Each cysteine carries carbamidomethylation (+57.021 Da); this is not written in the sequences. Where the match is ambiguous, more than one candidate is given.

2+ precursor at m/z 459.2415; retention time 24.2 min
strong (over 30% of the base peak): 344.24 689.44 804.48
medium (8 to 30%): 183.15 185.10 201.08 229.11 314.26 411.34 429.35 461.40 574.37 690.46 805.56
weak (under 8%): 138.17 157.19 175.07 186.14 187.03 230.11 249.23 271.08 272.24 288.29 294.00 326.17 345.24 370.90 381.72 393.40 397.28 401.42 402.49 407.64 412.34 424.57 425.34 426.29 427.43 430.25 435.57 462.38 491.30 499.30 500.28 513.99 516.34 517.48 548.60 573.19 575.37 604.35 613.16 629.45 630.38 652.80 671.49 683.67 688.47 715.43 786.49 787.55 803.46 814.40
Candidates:
#1 NNDLLYR(+10) (almost certain)
Explained intensity: 52%
Backbone bonds with an ion: 5 of 6
Annotated peaks:
- 185.10: y1
- 461.40: y3
- 574.37: y4
- 689.44: y5
- 803.46: y6
- 229.11: b2
- 344.24: b3
- 786.49: y6-NH3
- 326.17: b3-H2O
- 715.43: b6-H2O
- 201.08: a2
- 462.38: y3+i
- 575.37: y4+i
- 690.46: y5+i
- 787.55: y6-NH3+i

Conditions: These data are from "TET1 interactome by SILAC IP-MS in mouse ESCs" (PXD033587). The material is from Mus musculus. Conditions of this sample: material: embryonic stem cells; silac mix: empty vector IP (light) vs Tet1 FLAG IP (heavy). The protease used was trypsin. Spectra were recorded on LTQ Orbitrap Velos using CID fragmentation. Expect fragment mass errors of up to 0.5 m/z.